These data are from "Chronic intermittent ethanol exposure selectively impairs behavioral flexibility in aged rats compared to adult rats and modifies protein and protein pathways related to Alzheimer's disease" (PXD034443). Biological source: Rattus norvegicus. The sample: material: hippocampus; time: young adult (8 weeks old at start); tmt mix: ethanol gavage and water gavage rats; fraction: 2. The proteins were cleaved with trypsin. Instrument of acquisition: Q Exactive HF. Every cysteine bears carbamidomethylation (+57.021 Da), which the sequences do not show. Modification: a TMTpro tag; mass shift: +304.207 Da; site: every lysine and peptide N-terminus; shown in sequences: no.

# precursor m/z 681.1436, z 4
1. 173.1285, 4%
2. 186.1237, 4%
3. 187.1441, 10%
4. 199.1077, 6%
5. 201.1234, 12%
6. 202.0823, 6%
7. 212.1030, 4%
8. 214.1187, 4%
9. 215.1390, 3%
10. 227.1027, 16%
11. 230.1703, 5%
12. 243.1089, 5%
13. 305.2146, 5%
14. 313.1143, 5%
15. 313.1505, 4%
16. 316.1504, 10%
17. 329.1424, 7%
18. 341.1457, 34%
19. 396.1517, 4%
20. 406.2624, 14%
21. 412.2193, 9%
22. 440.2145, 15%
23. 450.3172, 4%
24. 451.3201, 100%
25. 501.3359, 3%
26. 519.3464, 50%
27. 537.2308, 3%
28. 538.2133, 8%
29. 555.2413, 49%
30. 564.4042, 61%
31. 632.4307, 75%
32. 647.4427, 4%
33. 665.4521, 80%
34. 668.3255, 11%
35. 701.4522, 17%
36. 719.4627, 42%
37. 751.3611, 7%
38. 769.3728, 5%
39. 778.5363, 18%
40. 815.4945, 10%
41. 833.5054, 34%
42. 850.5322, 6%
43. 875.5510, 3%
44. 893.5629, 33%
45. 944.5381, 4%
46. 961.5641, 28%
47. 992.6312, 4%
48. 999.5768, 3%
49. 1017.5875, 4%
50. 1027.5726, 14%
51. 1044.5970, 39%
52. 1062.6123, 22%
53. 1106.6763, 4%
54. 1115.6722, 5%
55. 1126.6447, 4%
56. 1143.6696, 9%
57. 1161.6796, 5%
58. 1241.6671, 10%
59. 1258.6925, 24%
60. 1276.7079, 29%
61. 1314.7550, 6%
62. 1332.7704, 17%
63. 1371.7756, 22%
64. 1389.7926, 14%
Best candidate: TILSNQTVDIPENVDITLK (confidence 99%)
Molecular formula: C108[13C]14H207N25[15N]4O39 | Theoretical neutral mass: 2720.5457 Da | Precursor mass error: -0.2 ppm | Intensity explained: 90% | Backbone bonds with an ion: 17 of 18 | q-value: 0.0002 | Stretches of unproven order: P11-E12
Peak annotations:
173.1285 internal LS-28
186.1237 internal NV-28
187.1441 internal IT-28
199.1077 internal PE-28
201.1234 internal LS
202.0823 internal SN
214.1187 internal NV
215.1390 internal IT
227.1027 internal PE
243.1089 internal NQ
305.2146 tag ion
316.1504 internal TVD
341.1457 internal PEN
406.2624 b1
440.2145 internal PENV
451.3201 y1
501.3359 b2-18
519.3464 b2
555.2413 internal PENVD
564.4042 y2
632.4307 b3
647.4427 y3-18
665.4521 y3
668.3255 internal PENVDI
701.4522 b4-18
719.4627 b4
778.5363 y4
815.4945 b5-18
833.5054 b5
875.5510 y5-18
893.5629 y5
944.5381 b6-17
961.5641 b6
992.6312 y6
1044.5970 b7-18
1062.6123 b7
1106.6763 y7
1143.6696 b8-18
1161.6796 b8
1258.6925 b9-18
1276.7079 b9
1314.7550 y9-18
1332.7704 y9
1371.7756 b10-18
1389.7926 b10